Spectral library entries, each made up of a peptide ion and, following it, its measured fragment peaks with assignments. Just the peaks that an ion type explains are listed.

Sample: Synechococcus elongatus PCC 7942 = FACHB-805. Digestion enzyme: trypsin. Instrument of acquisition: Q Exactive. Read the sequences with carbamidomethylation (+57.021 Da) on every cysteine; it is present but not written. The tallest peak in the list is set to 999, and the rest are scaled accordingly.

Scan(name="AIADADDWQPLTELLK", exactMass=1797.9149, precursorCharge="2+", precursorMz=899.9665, mass_to_charge=[129.1023,130.0862,147.1127,157.1335,159.0763,159.0917,183.1493,185.1284,187.0713,199.1803,211.1439,227.1752,243.1336,256.1649,258.1082,260.1966,300.1557,302.0978,312.1915,344.1807,356.2178,371.1916,373.1347,373.2805,441.2342,502.3216,554.3187,603.3722,667.4037,813.5068,924.5412,941.5611,1127.6400,1357.6964], ab=[71,73,124,999,83,197,123,703,270,155,135,261,79,90,156,97,135,123,76,108,190,137,97,81,211,74,232,114,95,739,128,75,96,83], assignment=["y1-18","y1-17","y1","a2","int(AD-28)","immonium W","int(PL-28)","b2","int(AD)","int(LL-28)","int(PL)","int(LL)","int(EL)","b3","int(ADA)","y2","int(IAD)","int(DAD)","int(PLT)","int(LTE)","int(ELL)","b4","int(ADAD)","y3","int(PLTE)","y4","int(PLTEL)","y5","int(PLTELL)","y7","y8-17","y8","y9","y11"])
Posterior probability: 99%

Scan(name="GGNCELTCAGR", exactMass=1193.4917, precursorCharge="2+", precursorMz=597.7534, mass_to_charge=[115.0505,133.0430,158.0923,172.0716,175.1189,215.1137,229.0930,232.1401,262.0850,275.0801,290.0804,303.1774,446.1805,463.2073,564.2555,677.3389,788.3688,806.3822,966.4115], ab=[154,206,138,78,219,75,371,188,111,82,124,243,101,442,999,902,107,502,169], assignment=["b2","immonium C(cam)","y1-17","int(GN)","y1","y2-17","b3","y2","int(TC)","int(NC)","int(CE)","y3","y4-17","y4","y5","y6","y7-18","y7","y8"])
Posterior probability: 99%

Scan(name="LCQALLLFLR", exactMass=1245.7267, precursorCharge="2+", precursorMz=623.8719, mass_to_charge=[101.0713,120.0810,133.0432,175.1189,199.1806,200.1029,227.1752,246.1268,274.1216,289.0959,313.1867,360.1330,418.2445,435.2710,548.3558,661.4398,774.5239,845.5577,956.5904,973.6180,1133.6407], ab=[463,763,271,627,205,150,219,180,500,241,156,229,142,256,328,554,525,777,219,999,173], assignment=["immonium Q","immonium F","immonium C(cam)","y1","int(LL-28)","int(QA)","int(LL)","a2","b2","int(CQ)","int(QAL)","int(CQA)","y3-17","y3","y4","y5","y6","y7","y8-17","y8","y9"])
Posterior probability: 99%

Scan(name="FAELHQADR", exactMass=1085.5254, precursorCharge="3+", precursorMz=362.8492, mass_to_charge=[102.0553,110.0716,112.0872,120.0809,158.0922,173.0920,175.1188,191.1177,201.0868,219.1125,223.1551,251.1500,266.1239,273.1191,290.1457,313.6535,361.1823,370.1963,379.2085,425.7109,452.1888,470.2337,471.2310,472.2132,489.2412,626.2999,739.3833], ab=[26,274,14,999,23,64,156,56,70,18,17,44,20,17,21,154,72,23,14,20,11,15,29,32,159,91,36], assignment=["immonium E","immonium H","immonium R-17","immonium F","y1-17","int(AE-28)","y1","a2","int(AE)","b2","int(LH-28)","int(LH)","int(HQ)","y2-17","y2","y5(2+)","y3","y6(2+)","int(LHQ)","y7-18(2+)","int(HQAD)","y8(2+)","y4-18","y4-17","y4","y5","y6"])
Posterior probability: 99%

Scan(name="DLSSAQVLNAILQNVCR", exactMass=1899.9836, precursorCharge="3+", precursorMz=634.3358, mass_to_charge=[101.0714,158.0922,175.1189,200.1027,201.1232,228.1343,229.1181,242.1495,298.1397,299.1708,318.1223,335.1491,548.2598,659.2905,676.3188,789.4027,902.4860,973.5169,999.5025,1087.5651,1200.6464], ab=[81,40,187,117,999,141,326,71,42,96,94,128,231,82,369,555,136,80,92,161,52], assignment=["immonium Q","y1-17","y1","int(AQ)","a2","int(QV)","b2","int(LQ)","b3-18","int(AQV)","y2-17","y2","y4","y5-17","y5","y6","y7","y8","b10","y9","y10"])
Posterior probability: 99%

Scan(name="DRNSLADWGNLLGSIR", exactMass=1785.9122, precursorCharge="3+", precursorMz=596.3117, mass_to_charge=[143.1178,159.0915,171.1127,172.0717,175.1187,271.1760,432.2561,473.2086,545.3400,558.2986,586.2939,629.3348,657.3322,658.4226,772.3573,772.4617,812.4616,829.4880,1015.4563,1101.5001,1129.5001], ab=[98,999,227,109,346,66,797,121,660,65,122,71,195,168,769,139,140,219,114,60,197], assignment=["int(LG-28)","immonium W","int(LG)","int(GN)","y1","y2-17","y4","b4","y5","a5","b5","a6","b6","y6","b7","y7","y8-17","y8","b9","a10","b10"])
Posterior probability: 99%